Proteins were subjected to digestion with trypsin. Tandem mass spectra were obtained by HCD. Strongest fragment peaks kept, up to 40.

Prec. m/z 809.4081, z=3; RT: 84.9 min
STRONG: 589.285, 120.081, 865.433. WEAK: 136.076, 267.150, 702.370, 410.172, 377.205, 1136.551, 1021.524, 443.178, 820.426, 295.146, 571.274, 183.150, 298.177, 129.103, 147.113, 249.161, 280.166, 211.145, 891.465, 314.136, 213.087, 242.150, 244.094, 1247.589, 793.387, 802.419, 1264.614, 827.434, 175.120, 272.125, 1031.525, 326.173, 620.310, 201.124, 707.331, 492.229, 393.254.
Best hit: FFDPLSLAGTLQDGVYIPDTEK [0.99]
PTMs: none
Calculated mass: 2425.2053 Da
Precursor error: -1.2 ppm
Explained intensity: 94%
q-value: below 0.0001
Residues the ladder does not order: P4-L5, S6-L7, G9-L11, G14-V15, T20-E21
Assignments: y5+ 589.29; Imm-F 120.08; y7+ 865.43; Imm-Y 136.08; a2+ 267.15; y6+ 702.37; b3+ 410.17; y3+ 377.21; y10+ 1136.55; y9+ 1021.52; internal PDTE 443.18; b7+ 820.43; b2+ 295.15; y5-H2O+ 571.27; internal PL-CO 183.15; internal PLS 298.18; y1-H2O+ 129.10; y1+ 147.11; internal PLS-H2O 280.17; internal PL 211.15; b8+ 891.47; internal PDT 314.14; internal DP 213.09; internal LQ 242.15; internal QD 244.09; y11-NH3+ 1247.59; b7-H2O+ 802.42; y11+ 1264.61; internal DGV 272.13; b10-H2O+ 1031.53; internal DPL 326.17; b5+ 620.31; internal LS 201.12; y4+ 492.23